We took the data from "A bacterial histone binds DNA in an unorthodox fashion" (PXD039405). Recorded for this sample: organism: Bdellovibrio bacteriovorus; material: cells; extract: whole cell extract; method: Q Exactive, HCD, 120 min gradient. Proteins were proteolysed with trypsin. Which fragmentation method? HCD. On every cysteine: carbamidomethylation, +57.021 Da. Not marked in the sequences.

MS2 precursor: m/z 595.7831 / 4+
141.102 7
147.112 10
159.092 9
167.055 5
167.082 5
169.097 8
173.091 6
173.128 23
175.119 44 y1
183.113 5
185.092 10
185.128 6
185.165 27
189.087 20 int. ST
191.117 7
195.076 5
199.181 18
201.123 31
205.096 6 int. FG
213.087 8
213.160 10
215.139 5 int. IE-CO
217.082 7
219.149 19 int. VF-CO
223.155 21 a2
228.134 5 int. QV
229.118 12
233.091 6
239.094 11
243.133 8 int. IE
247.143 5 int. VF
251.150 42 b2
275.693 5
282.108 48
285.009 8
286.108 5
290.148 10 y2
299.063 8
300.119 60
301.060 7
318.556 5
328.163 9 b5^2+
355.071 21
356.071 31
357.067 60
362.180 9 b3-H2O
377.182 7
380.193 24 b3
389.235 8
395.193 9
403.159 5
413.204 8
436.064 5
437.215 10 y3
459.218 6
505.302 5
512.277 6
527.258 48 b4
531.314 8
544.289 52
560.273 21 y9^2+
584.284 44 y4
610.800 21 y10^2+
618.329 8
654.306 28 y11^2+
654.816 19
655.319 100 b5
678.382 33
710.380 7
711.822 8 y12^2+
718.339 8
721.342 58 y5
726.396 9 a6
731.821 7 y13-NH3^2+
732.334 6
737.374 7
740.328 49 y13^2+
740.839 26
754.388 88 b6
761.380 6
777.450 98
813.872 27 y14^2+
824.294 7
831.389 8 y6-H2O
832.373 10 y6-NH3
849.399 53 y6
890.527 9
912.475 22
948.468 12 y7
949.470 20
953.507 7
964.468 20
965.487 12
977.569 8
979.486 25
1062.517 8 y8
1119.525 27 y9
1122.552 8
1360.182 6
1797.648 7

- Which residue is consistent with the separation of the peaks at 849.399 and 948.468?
  The interval measures 99.069 and matches valine (V), residue mass 99.068.

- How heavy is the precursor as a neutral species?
  Multiplying (m/z − 1.00728) by 4 gives a neutral mass of 2379.103 Da.

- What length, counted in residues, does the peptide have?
  It contains 20 residues.

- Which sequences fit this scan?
  HIEFQVFGDSTGNVQHFFDR, probability 0.99